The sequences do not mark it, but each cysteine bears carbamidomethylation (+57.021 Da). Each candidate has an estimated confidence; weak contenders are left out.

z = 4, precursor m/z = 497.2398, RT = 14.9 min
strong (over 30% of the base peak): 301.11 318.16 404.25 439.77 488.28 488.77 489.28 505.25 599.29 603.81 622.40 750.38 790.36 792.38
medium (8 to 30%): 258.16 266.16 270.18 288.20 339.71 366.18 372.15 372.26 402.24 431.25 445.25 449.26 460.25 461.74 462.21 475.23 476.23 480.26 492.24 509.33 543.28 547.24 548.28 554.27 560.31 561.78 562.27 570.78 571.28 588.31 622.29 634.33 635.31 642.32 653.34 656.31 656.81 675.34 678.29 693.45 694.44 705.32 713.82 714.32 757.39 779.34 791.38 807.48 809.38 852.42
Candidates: {"IRIEGHTDSMGNDASNLR": "99%"}
Modified residues: none
Molecular formula: C79H132N28O30S
Backbone bonds with an ion: 9 of 17
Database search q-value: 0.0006
Protein match: OmpA domain protein (MXAN_5194, Q1D1X6)
Protein positions: 404-421
Taxon: Myxococcus xanthus
Assignments: 288.20 [y2]; 301.11 [int NDA]; 402.24 [y3]; 461.74 [b8++]; 476.23 [b13+++]; 489.28 [y4]; 505.25 [b9++]; 560.31 [y5]; 561.78 [b10-H2O++]; 562.27 [b10-NH3++]; 570.78 [b10++]; 599.29 [b11++]; 656.31 [b12++]; 656.81 [b12++ isotope]; 675.34 [y6]; 705.32 [b13-NH3++]; 713.82 [b13++]; 714.32 [b13++ isotope]

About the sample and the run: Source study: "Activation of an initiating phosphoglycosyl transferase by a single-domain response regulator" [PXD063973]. The sample was sourced from Myxococcus xanthus DK 1622. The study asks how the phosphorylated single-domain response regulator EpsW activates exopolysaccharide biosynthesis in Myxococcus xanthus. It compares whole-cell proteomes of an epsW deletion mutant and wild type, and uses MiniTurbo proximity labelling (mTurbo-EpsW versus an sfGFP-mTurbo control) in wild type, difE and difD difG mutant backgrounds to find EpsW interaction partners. enzyme=trypsin. Fragmentation: HCD; instrument: Orbitrap Exploris 480.